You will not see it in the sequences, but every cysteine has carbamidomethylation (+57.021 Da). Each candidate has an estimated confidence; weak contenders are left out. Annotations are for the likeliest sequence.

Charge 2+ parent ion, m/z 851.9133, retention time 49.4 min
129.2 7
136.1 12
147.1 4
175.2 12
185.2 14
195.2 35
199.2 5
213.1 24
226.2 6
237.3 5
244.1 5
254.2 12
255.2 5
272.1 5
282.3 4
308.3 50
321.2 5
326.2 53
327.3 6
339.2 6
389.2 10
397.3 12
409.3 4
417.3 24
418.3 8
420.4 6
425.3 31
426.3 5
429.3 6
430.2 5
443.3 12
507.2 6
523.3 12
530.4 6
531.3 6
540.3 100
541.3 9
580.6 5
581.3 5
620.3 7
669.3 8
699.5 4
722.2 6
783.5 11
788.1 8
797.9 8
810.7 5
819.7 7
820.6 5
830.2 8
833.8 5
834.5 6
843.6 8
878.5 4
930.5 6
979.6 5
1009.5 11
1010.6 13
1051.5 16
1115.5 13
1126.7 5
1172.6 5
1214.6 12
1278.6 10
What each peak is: {"y1": 175.2, "y4": 443.3, "y5": 540.3, "y6": 669.3, "y7": 783.5, "y8": 930.5, "y10": 1115.5, "y11": 1278.6, "b2": 213.1, "b3": 326.2, "b4": 425.3, "y2-NH3": 272.1, "y5-NH3": 523.3, "b2-H2O": 195.2, "b3-H2O": 308.3, "a2": 185.2, "a4": 397.3, "immonium Y": 136.1, "b4+i": 426.3, "y5+i": 541.3}
Sequence: [Delta:H(2)C(2)]-VSLVYGQM[Oxidation]NEPPGNR
P(correct): 90%
Modified residues: an acetaldehyde adduct on the N-terminus and oxidation on M8
Calculated monoisotopic mass: 1701.8145 Da
Mass error: -1.4 ppm
Intensity explained: 58%
Backbone bonds with an ion: 10 of 14
Residues the ladder does not order: V1-S2, G6-Q7, P12-N14

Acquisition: Recorded for this sample: organism: Salmonella enterica serovar Typhimurium; material: cells; medium: M9CA medium with glucose. The sample was digested using trypsin. For these measurements the instrument was Orbitrap Fusion Lumos. Expect fragment mass errors of up to 0.5 m/z.